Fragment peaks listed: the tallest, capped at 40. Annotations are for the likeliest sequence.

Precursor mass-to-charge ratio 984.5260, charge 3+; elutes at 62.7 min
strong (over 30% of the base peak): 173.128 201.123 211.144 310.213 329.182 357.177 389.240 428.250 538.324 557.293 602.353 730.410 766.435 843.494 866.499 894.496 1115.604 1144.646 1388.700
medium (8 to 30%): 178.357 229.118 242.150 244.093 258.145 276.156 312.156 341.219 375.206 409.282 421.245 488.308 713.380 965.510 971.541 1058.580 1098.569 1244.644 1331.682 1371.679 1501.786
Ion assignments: b(3) at 329.182; y(13) at 1388.700; y(10) at 1115.604; y(3) at 389.240; y(6) at 730.410; y(5) at 602.353; a(2) at 173.128; y(7) at 843.494; b(2) at 201.123; b(5) at 557.293; b(8) at 866.499; int(PLV) at 310.213; b(4) at 428.250; int(PLVVE) at 538.324; int(QVE) at 357.177; int(PL) at 211.144; y(2) at 276.156; int(VE) at 229.118; y(2)-H2O at 258.145; y(11) at 1244.644; y(12) at 1331.682; b(3)-NH3 at 312.156; y(14) at 1501.786; y(9) at 1058.580; y(6)-NH3 at 713.380; int(LQV) at 341.219; int(PLVV) at 409.282; int(LQ) at 242.150; y(13)-NH3 at 1371.679; y(4) at 488.308; int(DQ) at 244.093
First choice: SLQVEPLVVELDQLGSEGSQLQNVLEK
How sure: very strong
Other candidates: nothing close
Formula: C128H215N33O46; Calculated mass: 2950.5499 Da; Error: +2.1 ppm; Explained intensity: 84%; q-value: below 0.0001; Protein match: Monothiol glutaredoxin-S12, chloroplastic (GRXS12, Q8LBS4); Species: Arabidopsis thaliana; Precursor neutral mass: 2950.556 Da; Order not fixed by the main ion series: S1-L2, P6-V8, V9-Q13, S19-Q20, E26-K27

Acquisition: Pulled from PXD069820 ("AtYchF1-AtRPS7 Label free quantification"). The sample originates from Arabidopsis thaliana. The sample: material: whole seedlings; time: 11 days old. Proteins were digested with trypsin. Peptides were fragmented with HCD and the spectra were recorded on Orbitrap Fusion Lumos.